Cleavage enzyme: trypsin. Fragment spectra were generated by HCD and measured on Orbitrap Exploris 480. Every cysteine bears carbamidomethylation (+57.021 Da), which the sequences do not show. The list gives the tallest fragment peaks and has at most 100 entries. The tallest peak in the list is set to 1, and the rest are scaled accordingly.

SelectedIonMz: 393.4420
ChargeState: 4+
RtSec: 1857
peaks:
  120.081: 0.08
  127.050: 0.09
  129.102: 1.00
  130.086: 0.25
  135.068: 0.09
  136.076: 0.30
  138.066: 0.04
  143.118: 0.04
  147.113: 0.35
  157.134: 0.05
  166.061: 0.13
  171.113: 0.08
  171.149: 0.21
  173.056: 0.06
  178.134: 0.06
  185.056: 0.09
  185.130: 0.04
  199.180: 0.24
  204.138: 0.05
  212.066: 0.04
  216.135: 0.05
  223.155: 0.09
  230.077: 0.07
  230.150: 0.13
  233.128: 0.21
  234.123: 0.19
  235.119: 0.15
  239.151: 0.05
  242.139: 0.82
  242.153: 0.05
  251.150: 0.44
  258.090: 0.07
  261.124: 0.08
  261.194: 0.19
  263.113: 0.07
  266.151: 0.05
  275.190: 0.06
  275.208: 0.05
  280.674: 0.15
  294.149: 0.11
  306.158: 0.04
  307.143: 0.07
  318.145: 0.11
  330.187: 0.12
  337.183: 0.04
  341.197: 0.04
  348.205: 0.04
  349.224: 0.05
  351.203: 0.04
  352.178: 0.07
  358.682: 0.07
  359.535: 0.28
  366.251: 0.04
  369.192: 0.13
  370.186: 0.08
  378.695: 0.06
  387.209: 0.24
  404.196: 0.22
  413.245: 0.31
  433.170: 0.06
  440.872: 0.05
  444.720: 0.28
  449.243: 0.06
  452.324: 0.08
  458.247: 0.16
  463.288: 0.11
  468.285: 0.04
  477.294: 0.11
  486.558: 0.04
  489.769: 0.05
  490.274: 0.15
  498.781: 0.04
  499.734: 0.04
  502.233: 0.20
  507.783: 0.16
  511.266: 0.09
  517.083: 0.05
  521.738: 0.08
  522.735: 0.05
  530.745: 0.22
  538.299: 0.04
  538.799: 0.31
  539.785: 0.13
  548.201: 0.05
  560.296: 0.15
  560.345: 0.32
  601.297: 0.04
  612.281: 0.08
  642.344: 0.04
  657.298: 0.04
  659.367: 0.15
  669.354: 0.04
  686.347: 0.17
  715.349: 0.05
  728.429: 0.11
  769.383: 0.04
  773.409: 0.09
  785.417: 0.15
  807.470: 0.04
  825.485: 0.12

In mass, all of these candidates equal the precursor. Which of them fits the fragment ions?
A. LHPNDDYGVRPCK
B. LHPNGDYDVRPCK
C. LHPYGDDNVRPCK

The answer is C. b and y ions that find a matching peak: 11 for A, 11 for B and 17 for C.

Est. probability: 0.99
Ion assignments: y1-H2O = 129.102, b2 = 251.150, y1 = 147.113, imm Y = 136.076, y7++ = 444.720, y1-NH3 = 130.086, y6++ = 387.209, y9++ = 530.745, y3 = 404.196, y8++ = 502.233, y5 = 659.367, y4 = 560.296, y5++ = 330.187, int. PYG = 318.145, y6 = 773.409, a2 = 223.155, b4 = 511.266, y9-H2O++ = 521.738, y10++ = 612.281, y2 = 307.143, y6-NH3++ = 378.695, int. PYGD = 433.170, int. PYGDD = 548.201, y11+++ = 440.872, y5-NH3 = 642.344, b3 = 348.205, y12+++ = 486.558